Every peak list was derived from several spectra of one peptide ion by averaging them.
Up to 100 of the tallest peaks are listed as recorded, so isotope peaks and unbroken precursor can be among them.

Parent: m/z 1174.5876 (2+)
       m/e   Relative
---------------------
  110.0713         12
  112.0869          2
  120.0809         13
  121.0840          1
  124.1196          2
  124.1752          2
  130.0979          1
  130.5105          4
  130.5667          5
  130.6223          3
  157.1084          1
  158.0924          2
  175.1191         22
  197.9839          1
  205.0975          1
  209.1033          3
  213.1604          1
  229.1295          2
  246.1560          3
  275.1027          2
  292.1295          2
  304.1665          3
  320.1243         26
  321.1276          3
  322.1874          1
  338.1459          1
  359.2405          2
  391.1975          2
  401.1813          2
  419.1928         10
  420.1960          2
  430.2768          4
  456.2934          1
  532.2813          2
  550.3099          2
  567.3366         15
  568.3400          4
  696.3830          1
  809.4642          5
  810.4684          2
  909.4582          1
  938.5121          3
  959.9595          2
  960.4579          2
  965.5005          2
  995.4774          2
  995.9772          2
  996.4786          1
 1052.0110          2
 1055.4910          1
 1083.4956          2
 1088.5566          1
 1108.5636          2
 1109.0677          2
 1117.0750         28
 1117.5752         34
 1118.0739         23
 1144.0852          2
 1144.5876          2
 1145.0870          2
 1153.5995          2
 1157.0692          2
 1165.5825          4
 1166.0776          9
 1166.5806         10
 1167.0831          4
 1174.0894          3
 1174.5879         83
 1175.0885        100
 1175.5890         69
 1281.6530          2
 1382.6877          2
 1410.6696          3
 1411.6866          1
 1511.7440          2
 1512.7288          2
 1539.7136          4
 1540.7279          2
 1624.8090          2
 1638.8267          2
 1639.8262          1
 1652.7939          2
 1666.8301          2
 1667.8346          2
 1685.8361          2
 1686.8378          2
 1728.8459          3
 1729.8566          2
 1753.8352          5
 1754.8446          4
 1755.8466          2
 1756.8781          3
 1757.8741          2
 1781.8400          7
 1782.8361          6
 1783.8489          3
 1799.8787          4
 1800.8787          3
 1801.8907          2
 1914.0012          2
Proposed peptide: DGFVIAGGGGMVVVEELEHALAR and a sodium ion in place of a proton (+21.982 Da), position not fixed by the fragments
Match probability: 99%
From protein: 3-oxoacyl-[acyl-carrier-protein] synthase 1 (fabB, P0A953); Residues: 227-249
Fragment assignments: 1175.0885 -> p^2+ isotope, 1174.5879 -> p^2+, 1175.5890 -> p^2+ 2nd isotope, 1117.5752 -> y22^2+ isotope, 1117.0750 -> y22^2+, 320.1243 -> b3, 1118.0739 -> y22^2+ 2nd isotope, 175.1191 -> y1, 567.3366 -> y5, 120.0809 -> F immonium, 110.0713 -> H immonium, 419.1928 -> b4, 1166.5806 -> p-NH3^2+ isotope, 1166.0776 -> p-NH3^2+, 1781.8400 -> b18, 1782.8361 -> b18 isotope, 809.4642 -> y7, 1753.8352 -> a18, 1165.5825 -> p-H2O^2+, 1167.0831 -> p-NH3^2+ 2nd isotope, 1754.8446 -> a18 isotope, 430.2768 -> y4, 1539.7136 -> b16, 1799.8787 -> y18-NH3, 568.3400 -> y5 isotope, 246.1560 -> y2, 1800.8787 -> y18-NH3 isotope, 321.1276 -> b3 isotope, 209.1033 -> internal-HA, 938.5121 -> y8, 1728.8459 -> y17-NH3, 1783.8489 -> b18 2nd isotope, 304.1665 -> internal-GFV, 1410.6696 -> b15, 1756.8781 -> a18 3rd isotope, 359.2405 -> y3, 550.3099 -> y5-NH3, 1540.7279 -> b16 isotope, 995.4774 -> b20^2+, 158.0924 -> y1-NH3, 995.9772 -> b20^2+ isotope, 959.9595 -> b19^2+, 420.1960 -> b4 isotope, 960.4579 -> b19^2+ isotope, 1382.6877 -> a15, 292.1295 -> a3, 1729.8566 -> y17-NH3 isotope, 1109.0677 -> y22-NH3^2+ isotope, 810.4684 -> y7 isotope, 112.0869 -> R-NH3 immonium, 1108.5636 -> y22-NH3^2+, 965.5005 -> y19^2+, 532.2813 -> b5, 1801.8907 -> y18-NH3 2nd isotope, 391.1975 -> a4, 1624.8090 -> a17, 1052.0110 -> b21^2+, 401.1813 -> b4-H2O, 1652.7939 -> b17, 1755.8466 -> a18 2nd isotope, 229.1295 -> y2-NH3, 205.0975 -> internal-GF, 1411.6866 -> b15 isotope, 696.3830 -> y6, 1088.5566 -> y21^2+, 322.1874 -> internal-HAL, 996.4786 -> b20^2+ 2nd isotope, 213.1604 -> internal-VI, 157.1084 -> y1-H2O, 338.1459 -> internal-EHA, 121.0840 -> F immonium isotope

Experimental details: Sample origin: Escherichia coli. Fragmentation method: HCD.